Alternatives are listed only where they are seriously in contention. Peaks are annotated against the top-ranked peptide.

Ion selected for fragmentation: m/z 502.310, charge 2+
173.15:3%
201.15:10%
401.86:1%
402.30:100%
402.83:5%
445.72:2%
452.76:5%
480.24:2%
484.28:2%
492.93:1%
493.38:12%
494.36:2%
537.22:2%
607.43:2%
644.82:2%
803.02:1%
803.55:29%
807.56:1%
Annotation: [(803.55, "y7"), (402.30, "y7++"), (201.15, "b2"), (173.15, "a2"), (493.38, "precursor-H2O++")]
Proposed sequence: LSPVLALYK
P(correct): 99%
Monoisotopic mass: 1002.6114 Da | Cleavages seen: 1 of 8 | Observed mass: 1002.605 Da | Order not fixed by the main ion series: L1-S2, P3-K9

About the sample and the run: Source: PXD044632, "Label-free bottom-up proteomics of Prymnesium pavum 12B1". The sample was prepared from Prymnesium parvum. Sample conditions: strain: 12B1; material: lyophilized cell pellet; extract: tryptic peptides (urea/SDS lysate). The proteins were cleaved with trypsin. Instrument and fragmentation method: Orbitrap Fusion, CID. MS2 resolution: low (0.5 m/z tolerance).